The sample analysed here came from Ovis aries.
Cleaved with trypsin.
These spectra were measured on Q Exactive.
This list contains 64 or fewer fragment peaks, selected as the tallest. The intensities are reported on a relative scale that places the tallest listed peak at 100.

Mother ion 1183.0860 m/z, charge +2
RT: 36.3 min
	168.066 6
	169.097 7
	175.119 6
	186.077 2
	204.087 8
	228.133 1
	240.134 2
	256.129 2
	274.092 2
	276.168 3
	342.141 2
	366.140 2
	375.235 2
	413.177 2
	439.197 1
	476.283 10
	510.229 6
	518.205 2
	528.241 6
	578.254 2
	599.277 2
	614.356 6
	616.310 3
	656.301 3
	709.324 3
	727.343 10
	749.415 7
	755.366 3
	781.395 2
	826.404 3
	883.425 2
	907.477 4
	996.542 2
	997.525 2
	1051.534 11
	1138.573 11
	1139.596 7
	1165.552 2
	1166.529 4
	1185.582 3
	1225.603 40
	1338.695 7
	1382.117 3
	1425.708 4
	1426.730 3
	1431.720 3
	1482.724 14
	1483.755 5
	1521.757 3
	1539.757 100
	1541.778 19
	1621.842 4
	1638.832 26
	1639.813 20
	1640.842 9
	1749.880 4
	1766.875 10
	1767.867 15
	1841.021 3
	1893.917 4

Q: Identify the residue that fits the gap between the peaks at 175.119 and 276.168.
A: The residue matching the gap of 101.049 is threonine (T), residue mass 101.048.

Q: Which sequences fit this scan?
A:
1. APASGSGAQVGGSISSGSSASSVTVTR [very high]

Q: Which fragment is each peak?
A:
* 175.119 = y1
* 276.168 = y2
* 375.235 = y3
* 476.283 = y4
* 749.415 = y7
* 907.477 = y9
* 1051.534 = y11
* 1138.573 = y12
* 1225.603 = y13
* 1338.695 = y14
* 1425.708 = y15
* 1482.724 = y16
* 1539.757 = y17
* 1638.832 = y18
* 1766.875 = y19
* 169.097 = b2
* 240.134 = b3
* 528.241 = b7
* 599.277 = b8
* 727.343 = b9
* 826.404 = b10
* 883.425 = b11
* 1521.757 = y17-H2O
* 1749.880 = y19-NH3
* 510.229 = b7-H2O
* 709.324 = b9-H2O
* 228.133 = internal QV
* 256.129 = internal PAS
* 1767.867 = y19 13C

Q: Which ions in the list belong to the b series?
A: b2, b3, b7, b8, b9, b10 and b11.